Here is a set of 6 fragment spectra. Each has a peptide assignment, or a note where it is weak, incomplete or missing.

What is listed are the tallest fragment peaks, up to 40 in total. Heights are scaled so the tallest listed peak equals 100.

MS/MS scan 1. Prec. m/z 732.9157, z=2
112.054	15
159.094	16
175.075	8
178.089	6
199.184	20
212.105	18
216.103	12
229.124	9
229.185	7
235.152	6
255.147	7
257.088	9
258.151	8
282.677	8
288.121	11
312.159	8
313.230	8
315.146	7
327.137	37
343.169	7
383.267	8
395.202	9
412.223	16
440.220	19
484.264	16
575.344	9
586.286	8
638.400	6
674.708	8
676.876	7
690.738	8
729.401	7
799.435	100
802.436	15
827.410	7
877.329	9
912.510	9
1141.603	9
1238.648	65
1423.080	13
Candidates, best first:
1. LLPDNLPEGVELR | 0.90
Mods: none; Molecular formula: C65H109N17O21
Ions assigned:
| m/z | ion |
|---|---|
| 799.44 | y7 |
| 912.51 | y8 |
| 1141.60 | y10 |
| 1238.65 | y11 |
| 199.18 | a2 |

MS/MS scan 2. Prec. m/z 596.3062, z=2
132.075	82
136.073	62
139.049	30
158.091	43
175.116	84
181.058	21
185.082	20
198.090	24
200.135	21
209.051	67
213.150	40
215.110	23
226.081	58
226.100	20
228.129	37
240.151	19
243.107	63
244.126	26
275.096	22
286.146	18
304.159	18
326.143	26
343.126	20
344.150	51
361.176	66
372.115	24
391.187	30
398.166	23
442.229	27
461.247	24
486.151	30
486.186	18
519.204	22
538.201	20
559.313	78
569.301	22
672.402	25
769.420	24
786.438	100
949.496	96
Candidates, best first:
1. NQYNLVVGER | 0.99
Mods: none; Molecular formula: C51H82N16O17
Ions assigned:
| m/z | ion |
|---|---|
| 175.12 | y1 |
| 304.16 | y2 |
| 361.18 | y3 |
| 559.31 | y5 |
| 672.40 | y6 |
| 786.44 | y7 |
| 949.50 | y8 |
| 243.11 | b2 |
| 158.09 | y1-NH3 |
| 286.15 | y2-H2O |
| 344.15 | y3-NH3 |
| 442.23 | y4-H2O |
| 769.42 | y7-NH3 |
| 226.08 | b2-NH3 |
| 215.11 | a2 |
| 136.07 | immonium Y |

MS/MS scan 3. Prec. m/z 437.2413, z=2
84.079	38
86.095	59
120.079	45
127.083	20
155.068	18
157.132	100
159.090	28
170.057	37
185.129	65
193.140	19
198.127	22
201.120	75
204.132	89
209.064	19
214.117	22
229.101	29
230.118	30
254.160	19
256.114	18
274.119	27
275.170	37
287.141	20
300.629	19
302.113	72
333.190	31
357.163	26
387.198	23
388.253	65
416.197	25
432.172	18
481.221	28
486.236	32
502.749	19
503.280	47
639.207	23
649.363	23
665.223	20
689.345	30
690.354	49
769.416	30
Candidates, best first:
1. AIWDIAGK | 0.98
Mods: none; Molecular formula: C41H64N10O11
Ions assigned:
| m/z | ion |
|---|---|
| 204.13 | y2 |
| 275.17 | y3 |
| 388.25 | y4 |
| 503.28 | y5 |
| 185.13 | b2 |
| 486.24 | b4 |
| 157.13 | a2 |
| 84.08 | immonium K-NH3 |
| 86.10 | immonium L/I |
| 159.09 | immonium W |

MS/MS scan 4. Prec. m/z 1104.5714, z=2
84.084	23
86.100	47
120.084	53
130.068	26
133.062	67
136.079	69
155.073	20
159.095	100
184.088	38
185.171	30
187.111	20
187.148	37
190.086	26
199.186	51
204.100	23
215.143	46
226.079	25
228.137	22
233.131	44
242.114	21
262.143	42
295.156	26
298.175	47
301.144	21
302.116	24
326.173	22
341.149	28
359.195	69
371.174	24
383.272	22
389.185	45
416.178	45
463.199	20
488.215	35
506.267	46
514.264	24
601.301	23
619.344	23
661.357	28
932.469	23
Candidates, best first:
1. IIDGPFANFTGLVDEIFPDK | 0.60
2. another sequence or form | 0.40
Ions assigned:
| m/z | ion |
|---|---|
| 262.14 | y2 |
| 359.20 | y3 |
| 506.27 | y4 |
| 619.34 | y5 |
| 120.08 | immonium F |

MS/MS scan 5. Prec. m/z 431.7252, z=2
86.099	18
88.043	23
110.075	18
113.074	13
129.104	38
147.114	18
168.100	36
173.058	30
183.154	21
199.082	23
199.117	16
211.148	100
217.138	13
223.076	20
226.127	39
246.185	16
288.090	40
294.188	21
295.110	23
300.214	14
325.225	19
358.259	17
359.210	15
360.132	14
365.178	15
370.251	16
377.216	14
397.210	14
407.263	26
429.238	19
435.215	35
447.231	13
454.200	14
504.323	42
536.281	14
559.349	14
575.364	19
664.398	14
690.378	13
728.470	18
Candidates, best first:
1. DGDAPIFK | 0.98
Mods: none; Molecular formula: C39H59N9O13
Ions assigned:
| m/z | ion |
|---|---|
| 147.11 | y1 |
| 294.19 | y2 |
| 407.26 | y3 |
| 504.32 | y4 |
| 575.36 | y5 |
| 690.38 | y6 |
| 173.06 | b2 |
| 288.09 | b3 |
| 129.10 | y1-H2O |
| 86.10 | immonium L/I |

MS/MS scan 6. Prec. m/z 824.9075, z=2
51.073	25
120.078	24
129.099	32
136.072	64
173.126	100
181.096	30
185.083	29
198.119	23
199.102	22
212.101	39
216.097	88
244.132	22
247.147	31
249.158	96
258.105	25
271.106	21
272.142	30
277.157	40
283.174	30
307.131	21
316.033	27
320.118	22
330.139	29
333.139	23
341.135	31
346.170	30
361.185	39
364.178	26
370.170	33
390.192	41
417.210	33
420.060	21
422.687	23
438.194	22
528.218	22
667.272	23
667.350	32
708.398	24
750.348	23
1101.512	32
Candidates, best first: unassigned

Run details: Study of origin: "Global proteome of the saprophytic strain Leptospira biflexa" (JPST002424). Proteins were proteolysed with trypsin. For these measurements the instrument was Q Exactive.